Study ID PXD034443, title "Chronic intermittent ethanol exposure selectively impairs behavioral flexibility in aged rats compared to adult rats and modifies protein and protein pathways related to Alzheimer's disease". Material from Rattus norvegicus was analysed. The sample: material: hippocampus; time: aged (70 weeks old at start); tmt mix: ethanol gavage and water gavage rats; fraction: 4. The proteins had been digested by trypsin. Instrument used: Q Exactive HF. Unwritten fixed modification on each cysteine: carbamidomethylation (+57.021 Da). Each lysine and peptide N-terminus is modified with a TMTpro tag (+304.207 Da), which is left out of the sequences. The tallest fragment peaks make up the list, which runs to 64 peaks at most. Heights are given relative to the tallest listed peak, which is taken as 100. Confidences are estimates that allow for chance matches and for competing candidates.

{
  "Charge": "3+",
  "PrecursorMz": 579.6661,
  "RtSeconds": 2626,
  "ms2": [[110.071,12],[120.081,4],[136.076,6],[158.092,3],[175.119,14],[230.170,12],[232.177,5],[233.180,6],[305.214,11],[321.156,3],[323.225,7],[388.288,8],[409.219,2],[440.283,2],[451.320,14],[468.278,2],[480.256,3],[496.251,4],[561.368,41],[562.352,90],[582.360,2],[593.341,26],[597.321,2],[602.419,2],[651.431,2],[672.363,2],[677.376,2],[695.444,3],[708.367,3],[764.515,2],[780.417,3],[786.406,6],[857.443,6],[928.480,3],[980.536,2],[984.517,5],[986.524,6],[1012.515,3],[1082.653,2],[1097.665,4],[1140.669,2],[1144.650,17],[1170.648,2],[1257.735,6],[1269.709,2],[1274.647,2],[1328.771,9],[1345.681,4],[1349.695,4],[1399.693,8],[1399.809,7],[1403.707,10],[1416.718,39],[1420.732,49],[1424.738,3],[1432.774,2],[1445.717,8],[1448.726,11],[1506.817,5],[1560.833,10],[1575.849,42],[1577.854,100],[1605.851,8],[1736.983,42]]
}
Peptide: YEKDIAAYR
ID confidence: strong
Chemical formula: C67[13C]14H127N15[15N]4O22; Matched intensity: 22%; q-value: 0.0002
Matched peaks: 1736.98 precursor; 593.34 y5; 1144.65 b4; 175.12 y1; 305.21 whole tag; 1328.77 b6; 1399.81 b7; 1257.74 b5; 136.08 imm(Y); 708.37 y6; 321.16 y2-NH3; 480.26 y4; 158.09 y1-NH3; 468.28 b1; 1269.71 y8; 1140.67 y7; 597.32 b2; 409.22 y3; 440.28 a1